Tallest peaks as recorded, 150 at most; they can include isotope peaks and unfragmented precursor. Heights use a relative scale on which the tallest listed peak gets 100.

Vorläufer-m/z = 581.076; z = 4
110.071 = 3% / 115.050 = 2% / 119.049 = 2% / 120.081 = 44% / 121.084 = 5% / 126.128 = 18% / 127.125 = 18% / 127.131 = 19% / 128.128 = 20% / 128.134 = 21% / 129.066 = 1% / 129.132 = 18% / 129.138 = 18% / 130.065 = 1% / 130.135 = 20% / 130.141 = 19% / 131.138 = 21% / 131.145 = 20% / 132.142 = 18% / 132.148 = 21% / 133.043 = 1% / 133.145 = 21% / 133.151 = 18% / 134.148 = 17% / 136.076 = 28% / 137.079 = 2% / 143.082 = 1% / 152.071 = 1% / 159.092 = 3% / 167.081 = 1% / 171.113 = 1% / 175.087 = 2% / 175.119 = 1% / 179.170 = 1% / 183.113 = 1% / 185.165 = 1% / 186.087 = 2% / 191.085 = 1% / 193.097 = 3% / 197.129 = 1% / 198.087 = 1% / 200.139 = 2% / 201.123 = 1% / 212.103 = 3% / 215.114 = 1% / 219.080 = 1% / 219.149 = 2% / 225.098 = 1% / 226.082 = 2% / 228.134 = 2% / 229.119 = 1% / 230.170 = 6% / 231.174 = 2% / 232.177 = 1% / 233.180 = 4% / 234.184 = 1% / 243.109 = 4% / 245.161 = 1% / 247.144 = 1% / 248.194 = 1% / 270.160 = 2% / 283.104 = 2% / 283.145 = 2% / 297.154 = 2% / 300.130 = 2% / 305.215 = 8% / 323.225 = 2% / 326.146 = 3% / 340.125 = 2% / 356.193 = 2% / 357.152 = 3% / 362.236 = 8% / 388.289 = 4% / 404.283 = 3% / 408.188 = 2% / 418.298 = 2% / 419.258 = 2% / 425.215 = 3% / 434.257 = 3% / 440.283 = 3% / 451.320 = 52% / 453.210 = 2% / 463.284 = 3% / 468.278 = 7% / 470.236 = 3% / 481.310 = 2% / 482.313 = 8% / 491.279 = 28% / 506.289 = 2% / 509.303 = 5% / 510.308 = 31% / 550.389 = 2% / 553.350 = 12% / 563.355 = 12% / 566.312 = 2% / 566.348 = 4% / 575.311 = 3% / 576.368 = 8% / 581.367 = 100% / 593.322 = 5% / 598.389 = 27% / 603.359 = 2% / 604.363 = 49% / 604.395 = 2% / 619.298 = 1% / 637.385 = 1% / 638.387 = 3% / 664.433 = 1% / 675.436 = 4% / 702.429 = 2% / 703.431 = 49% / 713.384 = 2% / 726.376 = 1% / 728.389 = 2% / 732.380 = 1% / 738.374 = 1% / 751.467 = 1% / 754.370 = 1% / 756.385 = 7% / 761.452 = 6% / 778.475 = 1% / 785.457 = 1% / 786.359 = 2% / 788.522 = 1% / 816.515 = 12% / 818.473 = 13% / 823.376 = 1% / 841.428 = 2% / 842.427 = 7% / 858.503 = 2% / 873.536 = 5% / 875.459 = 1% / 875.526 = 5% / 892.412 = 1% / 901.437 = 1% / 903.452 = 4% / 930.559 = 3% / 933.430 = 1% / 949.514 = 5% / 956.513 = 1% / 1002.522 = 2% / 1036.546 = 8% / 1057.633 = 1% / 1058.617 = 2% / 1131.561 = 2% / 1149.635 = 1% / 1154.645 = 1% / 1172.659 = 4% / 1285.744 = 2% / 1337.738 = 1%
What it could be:
* [TMTpro]-GEIVIGGQNISMGYFK[TMTpro] (high, 99%)
Theoretical neutral mass: 2320.2746 Da | Cleavages seen: 15 of 15 | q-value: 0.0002 | Source protein: Long-chain-fatty-acid--CoA ligase 4 (Acsl4, O35547) | Position in protein: 517-532 | Taxon: Rattus norvegicus
Peaks accounted for:
115.05  int. GG
120.08  immonium F
121.08  immonium F 13C
126.13  reporter ion
127.13  reporter ion
127.13  reporter ion
128.13  reporter ion
128.13  reporter ion
129.13  reporter ion
129.14  reporter ion
130.14  reporter ion
130.14  reporter ion
131.14  reporter ion
131.15  reporter ion
132.14  reporter ion
132.15  reporter ion
133.15  reporter ion
133.15  reporter ion
134.15  reporter ion
136.08  immonium Y
137.08  immonium Y 13C
171.11  int. IG
183.11  int. IS-H2O
186.09  int. GQ
191.09  int. SM-CO
200.14  int. NI-CO
201.12  int. IS
215.11  int. QN-CO
219.08  int. SM
228.13  int. NI
243.11  int. QN
300.13  int. GQN
305.22  cleaved tag
356.19  int. QNI
357.15  int. GGQN
362.24  b_1
451.32  y_1
463.28  a_2
491.28  b_2
566.31  y_7-H2O^2
576.37  a_3
598.39  y_2
604.36  b_3
675.44  a_4
703.43  b_4
761.45  y_3
788.52  a_5
816.52  b_5
818.47  y_4
873.54  b_6
930.56  b_7
949.51  y_5
1036.55  y_6
1058.62  b_8
1149.64  y_7
1154.65  b_9-H2O
1172.66  b_9
1285.74  b_10

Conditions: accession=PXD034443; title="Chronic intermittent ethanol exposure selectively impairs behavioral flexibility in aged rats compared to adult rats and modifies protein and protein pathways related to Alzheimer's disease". The biological source of the sample is Rattus norvegicus. Recorded for this sample: material: hippocampus; time: young adult (8 weeks old at start); tmt mix: ethanol gavage and water gavage rats; fraction: 11. Enzyme: trypsin. Instrument of acquisition: Q Exactive HF.